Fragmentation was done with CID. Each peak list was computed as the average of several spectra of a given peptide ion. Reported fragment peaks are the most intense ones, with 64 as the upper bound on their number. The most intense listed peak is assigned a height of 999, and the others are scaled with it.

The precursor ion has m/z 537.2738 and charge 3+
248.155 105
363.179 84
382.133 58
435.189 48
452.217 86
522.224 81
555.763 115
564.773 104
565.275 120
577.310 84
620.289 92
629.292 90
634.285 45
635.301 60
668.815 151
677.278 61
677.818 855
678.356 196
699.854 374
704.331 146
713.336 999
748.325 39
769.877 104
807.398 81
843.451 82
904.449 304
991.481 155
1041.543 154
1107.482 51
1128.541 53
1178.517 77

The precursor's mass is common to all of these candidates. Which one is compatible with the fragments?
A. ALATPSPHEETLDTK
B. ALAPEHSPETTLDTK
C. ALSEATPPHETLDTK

Answer: B
b and y ion matches: 7 for A, 13 for B and 7 for C.

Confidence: 99%
What each peak is: 248.155 = y2, 363.179 = y3, 577.310 = y5, 678.356 = y6, 807.398 = y7, 904.449 = y8, 991.481 = y9, 1128.541 = y10, 564.773 = y10++, 629.292 = y11++, 677.818 = y12++, 452.217 = y12+++, 713.336 = y13++, 769.877 = y14++, 555.763 = y10-H2O++, 620.289 = y11-H2O++, 668.815 = y12-H2O++, 704.331 = y13-H2O++, 435.189 = internal-APEH, 677.278 = internal-PEHSPE, 565.275 = y10++ iso1